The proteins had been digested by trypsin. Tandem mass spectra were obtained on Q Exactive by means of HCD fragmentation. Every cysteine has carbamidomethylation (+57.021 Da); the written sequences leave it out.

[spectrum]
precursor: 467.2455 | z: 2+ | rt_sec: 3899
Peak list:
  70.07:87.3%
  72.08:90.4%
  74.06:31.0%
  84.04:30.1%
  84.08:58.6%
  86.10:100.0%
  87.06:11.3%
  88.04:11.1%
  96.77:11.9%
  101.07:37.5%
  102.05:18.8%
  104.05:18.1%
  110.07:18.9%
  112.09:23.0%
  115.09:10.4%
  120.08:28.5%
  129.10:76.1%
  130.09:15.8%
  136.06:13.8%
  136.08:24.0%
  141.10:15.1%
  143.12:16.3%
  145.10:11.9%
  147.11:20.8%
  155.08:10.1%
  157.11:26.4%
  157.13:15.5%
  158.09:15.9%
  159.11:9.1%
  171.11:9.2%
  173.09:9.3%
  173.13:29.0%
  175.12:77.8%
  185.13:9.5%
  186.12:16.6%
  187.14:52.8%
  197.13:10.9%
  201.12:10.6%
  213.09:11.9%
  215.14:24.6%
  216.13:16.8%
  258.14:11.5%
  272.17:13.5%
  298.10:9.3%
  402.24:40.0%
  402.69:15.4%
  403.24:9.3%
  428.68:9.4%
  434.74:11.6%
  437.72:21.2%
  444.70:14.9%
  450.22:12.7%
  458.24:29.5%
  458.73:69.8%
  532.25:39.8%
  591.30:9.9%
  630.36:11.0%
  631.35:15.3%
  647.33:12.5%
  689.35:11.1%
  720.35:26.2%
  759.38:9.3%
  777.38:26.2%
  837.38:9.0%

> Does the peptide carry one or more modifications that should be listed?
No, nothing to report.

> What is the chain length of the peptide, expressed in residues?
7 residues.

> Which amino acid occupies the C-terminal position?
Arginine, written R.

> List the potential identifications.
RPYDLNR
Confidence in the match: high

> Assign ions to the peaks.
imm. L/I = 86.10, imm. P = 70.07, y1 = 175.12, precursor-NH3++ = 458.73, y3 = 402.24, b4 = 532.25, precursor-H2O++ = 458.24, y1-H2O = 157.11, y6 = 777.38, imm. Y = 136.08, imm. R-NH3 = 112.09, y1-NH3 = 158.09, imm. N = 87.06, imm. D = 88.04, b6 = 759.38

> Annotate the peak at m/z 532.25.
It is b4 at m/z 532.25: the first 4 residues (RPYD), charge 1+.

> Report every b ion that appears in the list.
b4 and b6.

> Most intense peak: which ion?
The m/z 86.10 peak is imm. L/I, meaning the immonium ion of leucine or isoleucine.